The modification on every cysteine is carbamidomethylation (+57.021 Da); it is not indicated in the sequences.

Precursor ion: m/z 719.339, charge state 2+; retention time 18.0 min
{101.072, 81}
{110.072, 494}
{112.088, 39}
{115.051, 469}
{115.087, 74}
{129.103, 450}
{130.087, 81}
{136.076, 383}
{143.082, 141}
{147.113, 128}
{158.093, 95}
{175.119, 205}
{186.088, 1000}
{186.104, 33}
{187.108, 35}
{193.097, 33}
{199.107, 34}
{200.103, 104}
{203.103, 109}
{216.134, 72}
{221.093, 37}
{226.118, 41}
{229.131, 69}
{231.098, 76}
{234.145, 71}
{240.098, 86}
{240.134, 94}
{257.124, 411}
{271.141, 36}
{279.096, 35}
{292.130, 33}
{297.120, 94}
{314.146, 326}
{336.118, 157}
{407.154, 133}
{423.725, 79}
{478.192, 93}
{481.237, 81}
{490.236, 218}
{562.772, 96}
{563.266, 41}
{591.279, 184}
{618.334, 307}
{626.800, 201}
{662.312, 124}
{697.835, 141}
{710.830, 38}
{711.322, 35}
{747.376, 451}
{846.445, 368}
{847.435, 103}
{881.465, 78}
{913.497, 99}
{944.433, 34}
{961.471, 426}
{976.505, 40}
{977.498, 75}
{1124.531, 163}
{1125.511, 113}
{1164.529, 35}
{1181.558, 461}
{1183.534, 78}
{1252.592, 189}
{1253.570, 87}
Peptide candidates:
  (+43.01)-AAAGYDVEKNNSR	99%
Calculated monoisotopic mass: 1436.6644 Da; Measured neutral mass: 1436.663 Da; Residues the ladder does not order: N10-S12
Peak labels:
{101.072, 81} [none]
{110.072, 494} [none]
{112.088, 39} [Imm-R-17]
{115.051, 469} [b1]
{115.087, 74} [int AA-28]
{129.103, 450} [none]
{130.087, 81} [none]
{136.076, 383} [Imm-Y]
{143.082, 141} [int AA]
{147.113, 128} [none]
{158.093, 95} [a2]
{175.119, 205} [y1]
{186.088, 1000} [b2]
{186.104, 33} [none]
{187.108, 35} [none]
{193.097, 33} [int GY-28]
{199.107, 34} [none]
{200.103, 104} [int AAG]
{203.103, 109} [none]
{216.134, 72} [none]
{221.093, 37} [int GY]
{226.118, 41} [none]
{229.131, 69} [a3]
{231.098, 76} [none]
{234.145, 71} [none]
{240.098, 86} [none]
{240.134, 94} [none]
{257.124, 411} [b3]
{271.141, 36} [none]
{279.096, 35} [int YD]
{292.130, 33} [int AGY]
{297.120, 94} [none]
{314.146, 326} [b4]
{336.118, 157} [int GYD]
{407.154, 133} [int AGYD]
{423.725, 79} [y7^2+]
{478.192, 93} [none]
{481.237, 81} [y8^2+]
{490.236, 218} [y4]
{562.772, 96} [y9^2+]
{563.266, 41} [none]
{591.279, 184} [y10^2+]
{618.334, 307} [y5]
{626.800, 201} [y11^2+]
{662.312, 124} [y12^2+]
{697.835, 141} [none]
{710.830, 38} [precursor-17^2+]
{711.322, 35} [none]
{747.376, 451} [y6]
{846.445, 368} [y7]
{847.435, 103} [none]
{881.465, 78} [none]
{913.497, 99} [none]
{944.433, 34} [y8-17]
{961.471, 426} [y8]
{976.505, 40} [none]
{977.498, 75} [none]
{1124.531, 163} [y9]
{1125.511, 113} [none]
{1164.529, 35} [y10-17]
{1181.558, 461} [y10]
{1183.534, 78} [none]
{1252.592, 189} [y11]
{1253.570, 87} [none]

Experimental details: Derived from Homo sapiens. The sample: material: lung tissue; clinical group: adjacent non-tumor lung; method: label-free LC-MS/MS, Q Exactive, basic reversed-phase fractionation; fraction: bRPLC fraction 09. Precursor fragmentation: HCD.